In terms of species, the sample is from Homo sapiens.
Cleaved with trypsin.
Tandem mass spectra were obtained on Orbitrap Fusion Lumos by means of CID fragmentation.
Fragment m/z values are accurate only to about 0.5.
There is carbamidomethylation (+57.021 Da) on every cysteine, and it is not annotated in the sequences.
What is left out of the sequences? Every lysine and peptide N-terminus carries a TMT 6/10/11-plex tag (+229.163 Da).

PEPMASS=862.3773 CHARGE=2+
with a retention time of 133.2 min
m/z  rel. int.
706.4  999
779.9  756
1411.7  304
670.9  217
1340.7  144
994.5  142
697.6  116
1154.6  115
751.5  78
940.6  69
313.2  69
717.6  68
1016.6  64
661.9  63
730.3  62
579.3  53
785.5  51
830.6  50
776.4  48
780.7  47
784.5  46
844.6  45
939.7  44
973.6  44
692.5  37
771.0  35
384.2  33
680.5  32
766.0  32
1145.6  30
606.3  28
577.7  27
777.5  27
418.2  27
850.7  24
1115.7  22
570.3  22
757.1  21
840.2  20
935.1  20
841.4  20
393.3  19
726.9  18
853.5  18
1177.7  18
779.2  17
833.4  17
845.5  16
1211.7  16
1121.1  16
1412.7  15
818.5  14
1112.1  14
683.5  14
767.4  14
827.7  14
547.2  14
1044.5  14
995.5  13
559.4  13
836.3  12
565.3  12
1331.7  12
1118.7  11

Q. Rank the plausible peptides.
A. YGETANECGEAFF
Match confidence: 99%
Other possibilities: none

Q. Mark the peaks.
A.
y(2): 313.2
y(3): 384.2
y(5): 570.3
b(3): 579.3
b(4): 680.5
y(6): 730.3
b(5): 751.5
y(8): 973.6
b(7): 994.5
b(7) isotope: 995.5
y(10): 1145.6
b(8): 1154.6
b(10): 1340.7
b(11): 1411.7
b(11) isotope: 1412.7

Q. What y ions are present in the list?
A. y2, y3, y5, y6, y8 and y10.

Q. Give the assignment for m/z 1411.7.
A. m/z 1411.7 is b(11): the first 11 residues (YGETANECGEA), charge 1+.

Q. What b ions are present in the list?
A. b3, b4, b5, b7, b8, b10 and b11.

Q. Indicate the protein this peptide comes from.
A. Nuclear autoantigenic sperm protein (NASP, P49321), residues 77 to 89.